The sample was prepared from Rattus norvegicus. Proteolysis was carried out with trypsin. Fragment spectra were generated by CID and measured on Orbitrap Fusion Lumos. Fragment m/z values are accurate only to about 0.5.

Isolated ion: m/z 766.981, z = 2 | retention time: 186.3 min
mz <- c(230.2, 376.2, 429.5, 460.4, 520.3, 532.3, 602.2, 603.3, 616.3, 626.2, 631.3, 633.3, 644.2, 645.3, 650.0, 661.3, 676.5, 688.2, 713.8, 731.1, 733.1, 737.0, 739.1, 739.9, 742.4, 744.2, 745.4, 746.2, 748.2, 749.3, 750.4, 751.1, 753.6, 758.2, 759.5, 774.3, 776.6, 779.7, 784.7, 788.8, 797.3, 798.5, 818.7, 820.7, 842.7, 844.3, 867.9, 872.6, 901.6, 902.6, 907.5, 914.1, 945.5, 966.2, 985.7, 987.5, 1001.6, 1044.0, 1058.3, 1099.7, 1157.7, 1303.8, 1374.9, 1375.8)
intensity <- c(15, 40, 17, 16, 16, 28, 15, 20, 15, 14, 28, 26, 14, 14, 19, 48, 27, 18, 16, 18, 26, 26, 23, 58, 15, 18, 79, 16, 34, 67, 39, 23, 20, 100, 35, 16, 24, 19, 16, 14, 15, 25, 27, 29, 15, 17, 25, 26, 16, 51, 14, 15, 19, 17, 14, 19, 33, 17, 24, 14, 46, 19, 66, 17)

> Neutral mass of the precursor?
In daltons, 1531.947, from (m/z − 1.00728) × 2.

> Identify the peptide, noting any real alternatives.
(+229.16)-FGNILQVGVK(+229.16), 99%

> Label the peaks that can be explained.
376.2 y1 | 532.3 y3 | 631.3 y4 | 759.5 y5 | 872.6 y6 | 985.7 y7 | 1099.7 y8 | 661.3 b4 | 774.3 b5 | 902.6 b6 | 1001.6 b7 | 1157.7 b9 | 742.4 y5-NH3 | 520.3 a3 | 633.3 a4 | 758.2 prec-H2O²⁺

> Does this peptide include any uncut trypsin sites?
No.

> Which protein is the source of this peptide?
Cytochrome P450 2C70 (Cyp2c70, P19225), residues 39 to 48; number of other genes with the same peptide: 1.

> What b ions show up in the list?
b4, b5, b6, b7 and b9.